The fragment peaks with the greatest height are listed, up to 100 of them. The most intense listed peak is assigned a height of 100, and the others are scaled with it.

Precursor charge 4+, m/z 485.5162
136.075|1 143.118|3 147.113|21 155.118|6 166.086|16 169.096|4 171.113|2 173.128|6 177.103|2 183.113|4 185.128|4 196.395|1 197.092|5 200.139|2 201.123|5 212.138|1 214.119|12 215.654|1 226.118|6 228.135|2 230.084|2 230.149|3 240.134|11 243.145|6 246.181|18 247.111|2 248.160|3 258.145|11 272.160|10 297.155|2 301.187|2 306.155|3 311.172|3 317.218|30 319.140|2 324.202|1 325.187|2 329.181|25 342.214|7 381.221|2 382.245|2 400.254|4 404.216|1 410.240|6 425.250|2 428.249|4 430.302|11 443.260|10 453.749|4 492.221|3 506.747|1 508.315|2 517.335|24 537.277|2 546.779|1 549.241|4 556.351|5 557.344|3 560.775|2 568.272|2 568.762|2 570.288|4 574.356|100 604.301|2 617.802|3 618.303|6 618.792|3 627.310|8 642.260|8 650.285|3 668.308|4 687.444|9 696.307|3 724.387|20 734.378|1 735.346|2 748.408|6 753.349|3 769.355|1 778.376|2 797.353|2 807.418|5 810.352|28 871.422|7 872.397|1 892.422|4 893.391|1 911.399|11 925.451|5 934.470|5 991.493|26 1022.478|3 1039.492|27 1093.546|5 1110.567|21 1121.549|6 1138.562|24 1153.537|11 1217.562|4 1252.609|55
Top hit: VNKTPAHGEGFNIGSIAVK
Conf.: 0.99
Modified residues: none | Formula: C86H139N25O26 | Share of listed intensity explained: 64% | Backbone bonds with an ion: 14 of 18 | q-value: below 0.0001 | Taxon: Sordaria macrospora | Order not fixed by the main ion series: V1-N2, P5-H7, G8-E9
Peak annotations: 147.11 -> y1, 246.18 -> y2, 317.22 -> y3, 430.30 -> y4, 215.65 -> y4++, 517.34 -> y5, 574.36 -> y6, 687.44 -> y7, 214.12 -> b2, 342.21 -> b3, 443.26 -> b4, 748.41 -> b7, 934.47 -> b9, 991.49 -> b10, 1138.56 -> b11, 1252.61 -> b12, 197.09 -> b2-NH3, 324.20 -> b3-H2O, 325.19 -> b3-NH3, 425.25 -> b4-H2O, 560.78 -> b11-H2O++, 617.80 -> b12-H2O++, 1110.57 -> a11, 143.12 -> int. IG-CO, 169.10 -> int. PA, 171.11 -> int. IG, 173.13 -> int. SI-CO, 183.11 -> int. SI-H2O, 185.13 -> int. IA, 200.14 -> int. NI-CO, 201.12 -> int. SI, 212.14 -> int. KT-H2O, 228.14 -> int. NI, 230.15 -> int. KT, 240.13 -> int. IGS-H2O, 243.15 -> int. NK, 258.15 -> int. IGS, 272.16 -> int. SIA, 306.16 -> int. PAH, 319.14 -> int. GFN, 329.18 -> int. GSIA, 492.22 -> int. PAHGE, 549.24 -> int. PAHGEG

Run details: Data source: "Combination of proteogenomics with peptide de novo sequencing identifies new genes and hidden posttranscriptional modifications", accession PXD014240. The biological source of the sample is Sordaria macrospora. The sample: strain: R19027 (wild type); genotype: wild type; genome: PRJNA391581; material: mycelium; time: 7 days; medium: BMM liquid medium; method: trypsin digestion, pH 8. Enzyme: trypsin.